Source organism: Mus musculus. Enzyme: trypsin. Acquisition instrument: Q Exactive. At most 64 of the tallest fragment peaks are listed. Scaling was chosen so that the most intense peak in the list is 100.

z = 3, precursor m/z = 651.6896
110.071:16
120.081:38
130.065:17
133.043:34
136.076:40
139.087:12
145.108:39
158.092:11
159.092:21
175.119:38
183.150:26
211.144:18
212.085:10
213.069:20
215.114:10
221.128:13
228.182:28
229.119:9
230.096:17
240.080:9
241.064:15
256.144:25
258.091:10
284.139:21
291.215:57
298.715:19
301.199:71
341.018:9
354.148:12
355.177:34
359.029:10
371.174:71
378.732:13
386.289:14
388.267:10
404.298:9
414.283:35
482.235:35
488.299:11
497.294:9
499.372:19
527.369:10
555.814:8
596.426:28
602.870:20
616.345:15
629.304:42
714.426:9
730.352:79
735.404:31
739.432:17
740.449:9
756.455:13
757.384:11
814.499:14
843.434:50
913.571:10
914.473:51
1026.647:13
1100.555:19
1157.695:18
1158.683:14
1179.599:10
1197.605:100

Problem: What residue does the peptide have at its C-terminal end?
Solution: R, that is, arginine.

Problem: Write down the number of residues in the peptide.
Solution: The peptide is 15 residues long.

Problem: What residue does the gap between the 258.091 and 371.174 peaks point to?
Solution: With a residue mass of 113.084, leucine or isoleucine (L/I) matches the gap of 113.083.

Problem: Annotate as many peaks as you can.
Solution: 175.119 = y1; 482.235 = y4; 629.304 = y5; 730.352 = y6; 843.434 = y7; 914.473 = y8; 1100.555 = y9; 1197.605 = y10; 735.404 = y11^2; 258.091 = b2; 371.174 = b3; 756.455 = b5; 378.732 = b5^2; 555.814 = b8^2; 158.092 = y1-NH3; 215.114 = y2-NH3; 1179.599 = y10-H2O; 240.080 = b2-H2O; 739.432 = b5-NH3; 133.043 = a1; 230.096 = a2; 183.150 = int. PL-CO; 211.144 = int. PL; 256.144 = int. PW-CO; 284.139 = int. PW; 355.177 = int. PWA; 386.289 = int. LK[iTRAQ4plex]; 499.372 = int. LLK[iTRAQ4plex]; 596.426 = int. PLLK[iTRAQ4plex]; 120.081 = Imm-F; 136.076 = Imm-Y; 159.092 = Imm-W; 145.108 = tag ion

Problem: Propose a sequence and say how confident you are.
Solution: C[Carbamidomethyl]PLLK[iTRAQ4plex]PWALTFSYGR
Match probability: 0.99

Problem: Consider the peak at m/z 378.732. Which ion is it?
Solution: m/z 378.732: b5^2, the first 5 residues (CPLLK), charge 2+.